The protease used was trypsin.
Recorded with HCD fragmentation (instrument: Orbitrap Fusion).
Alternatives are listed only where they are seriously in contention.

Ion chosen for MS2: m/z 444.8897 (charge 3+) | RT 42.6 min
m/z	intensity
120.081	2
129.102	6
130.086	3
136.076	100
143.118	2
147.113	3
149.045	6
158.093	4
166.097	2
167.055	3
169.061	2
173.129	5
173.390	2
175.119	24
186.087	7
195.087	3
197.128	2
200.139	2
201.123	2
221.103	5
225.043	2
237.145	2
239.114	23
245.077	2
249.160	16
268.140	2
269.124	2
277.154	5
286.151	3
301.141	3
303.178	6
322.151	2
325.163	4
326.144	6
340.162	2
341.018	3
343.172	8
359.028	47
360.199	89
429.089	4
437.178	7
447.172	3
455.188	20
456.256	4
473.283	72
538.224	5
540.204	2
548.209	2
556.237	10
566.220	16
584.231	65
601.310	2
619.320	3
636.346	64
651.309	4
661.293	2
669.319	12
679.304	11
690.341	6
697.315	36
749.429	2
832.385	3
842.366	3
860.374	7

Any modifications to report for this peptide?
The answer is no.

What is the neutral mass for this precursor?
A neutral mass of 1331.647 Da follows from (m/z − 1.00728) × 3.

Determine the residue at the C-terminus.
R, arginine.

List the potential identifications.
HTTDEIYLGQR
Match probability: 0.99

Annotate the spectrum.
175.119 = y(1) | 303.178 = y(2) | 360.199 = y(3) | 473.283 = y(4) | 237.145 = y(4) 2+ | 636.346 = y(5) | 749.429 = y(6) | 239.114 = b(2) | 340.162 = b(3) | 455.188 = b(4) | 584.231 = b(5) | 697.315 = b(6) | 860.374 = b(7) | 158.093 = y(1)-NH3 | 286.151 = y(2)-NH3 | 343.172 = y(3)-NH3 | 456.256 = y(4)-NH3 | 619.320 = y(5)-NH3 | 221.103 = b(2)-H2O | 322.151 = b(3)-H2O | 437.178 = b(4)-H2O | 566.220 = b(5)-H2O | 679.304 = b(6)-H2O | 842.366 = b(7)-H2O | 556.237 = a(5) | 669.319 = a(6) | 832.385 = a(7) | 186.087 = internal-GQ | 245.077 = internal-DE | 249.160 = internal-IY-CO | 277.154 = internal-IY | 447.172 = internal-TTDE | 136.076 = imm Y

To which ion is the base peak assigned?
The ion imm Y accounts for m/z 136.076: the immonium ion of tyrosine.